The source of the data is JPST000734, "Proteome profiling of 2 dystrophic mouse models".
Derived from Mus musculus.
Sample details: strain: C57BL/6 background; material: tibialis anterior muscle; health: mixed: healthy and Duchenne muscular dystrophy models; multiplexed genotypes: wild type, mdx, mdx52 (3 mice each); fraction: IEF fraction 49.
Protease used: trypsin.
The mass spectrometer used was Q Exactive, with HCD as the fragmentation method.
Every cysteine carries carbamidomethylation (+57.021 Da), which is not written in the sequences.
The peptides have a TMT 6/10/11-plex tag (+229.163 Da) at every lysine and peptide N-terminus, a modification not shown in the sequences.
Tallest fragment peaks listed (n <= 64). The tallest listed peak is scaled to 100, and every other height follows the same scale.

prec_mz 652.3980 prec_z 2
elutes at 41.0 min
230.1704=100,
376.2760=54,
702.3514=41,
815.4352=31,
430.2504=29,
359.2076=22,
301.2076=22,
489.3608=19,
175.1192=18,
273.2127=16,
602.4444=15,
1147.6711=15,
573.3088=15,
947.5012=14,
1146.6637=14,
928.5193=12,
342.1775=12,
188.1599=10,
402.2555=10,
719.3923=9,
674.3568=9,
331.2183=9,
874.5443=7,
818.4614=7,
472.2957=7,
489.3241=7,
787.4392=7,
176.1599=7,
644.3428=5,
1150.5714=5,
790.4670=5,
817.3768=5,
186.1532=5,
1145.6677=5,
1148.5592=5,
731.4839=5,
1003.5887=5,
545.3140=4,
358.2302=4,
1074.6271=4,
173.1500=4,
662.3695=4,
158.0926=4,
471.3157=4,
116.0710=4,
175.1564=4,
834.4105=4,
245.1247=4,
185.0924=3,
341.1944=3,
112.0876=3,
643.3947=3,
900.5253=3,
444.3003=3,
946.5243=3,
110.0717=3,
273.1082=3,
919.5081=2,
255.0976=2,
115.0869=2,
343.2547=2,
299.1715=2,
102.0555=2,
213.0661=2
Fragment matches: 102.06 (E immonium), 230.17 (cleaved tag), 255.10 (internal EE[+14.0157]-H2O), 273.11 (internal EE[+14.0157]), 273.21 (a1), 301.21 (b1), 376.28 (y1), 402.26 (a2), 430.25 (b2), 489.36 (y2), 545.31 (a3), 573.31 (b3), 602.44 (y3), 643.39 (precursor-H2O 2+), 674.36 (a4), 702.35 (b4), 731.48 (y4), 787.44 (a5), 815.44 (b5), 874.54 (y5), 900.53 (a6), 928.52 (b6), 1003.59 (y6)
Sequences that fit:
- AEE[+14.0157]ELIK (prob. 0.90)
Modifications: methylation on E3; Precursor error: +1.1 ppm; Explained intensity: 62%; Bond coverage: 6 of 6; Neutral mass: 1302.781 Da; Order not shown by the fragments: none